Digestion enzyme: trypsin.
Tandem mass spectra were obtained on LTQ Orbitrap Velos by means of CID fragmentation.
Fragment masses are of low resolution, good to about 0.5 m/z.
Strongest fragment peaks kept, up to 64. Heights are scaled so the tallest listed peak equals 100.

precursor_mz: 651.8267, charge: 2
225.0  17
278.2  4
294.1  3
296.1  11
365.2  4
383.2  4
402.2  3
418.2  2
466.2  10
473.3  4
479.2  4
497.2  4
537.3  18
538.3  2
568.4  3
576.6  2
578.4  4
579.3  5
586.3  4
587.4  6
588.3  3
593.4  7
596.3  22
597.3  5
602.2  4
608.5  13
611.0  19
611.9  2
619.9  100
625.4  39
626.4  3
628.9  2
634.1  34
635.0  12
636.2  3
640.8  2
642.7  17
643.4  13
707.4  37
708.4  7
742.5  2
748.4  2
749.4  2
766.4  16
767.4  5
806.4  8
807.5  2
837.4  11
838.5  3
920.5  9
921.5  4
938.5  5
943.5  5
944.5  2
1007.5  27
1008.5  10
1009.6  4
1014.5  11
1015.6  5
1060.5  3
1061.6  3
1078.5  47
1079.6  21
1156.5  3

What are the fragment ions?
b(2)	225.0
b(3)-H2O	278.2
y(2)	294.1
b(3)	296.1
b(4)	383.2
y(4)	466.2
b(5)-H2O	479.2
b(5)	497.2
y(5)	537.3
y(5) isotope	538.3
b(6)-H2O	578.4
b(6)-NH3	579.3
b(6)	596.3
b(6) isotope	597.3
y(12)++	608.5
prec-H2O++	642.7
y(7)	707.4
y(7) isotope	708.4
b(8)-H2O	748.4
b(8)	766.4
b(8) isotope	767.4
y(8)	806.4
y(8) isotope	807.5
b(9)	837.4
b(9) isotope	838.5
y(9)	920.5
b(10)	938.5
y(10)	1007.5
y(10) isotope	1008.5
y(11)-H2O	1060.5
y(11)-H2O isotope	1061.6
y(11)	1078.5
y(11) isotope	1079.6
b(12)	1156.5

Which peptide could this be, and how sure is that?
SHASNVGIATAM[Oxidation]K (99%)

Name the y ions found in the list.
y2, y4, y5, y7, y8, y9, y10, y11 and y12.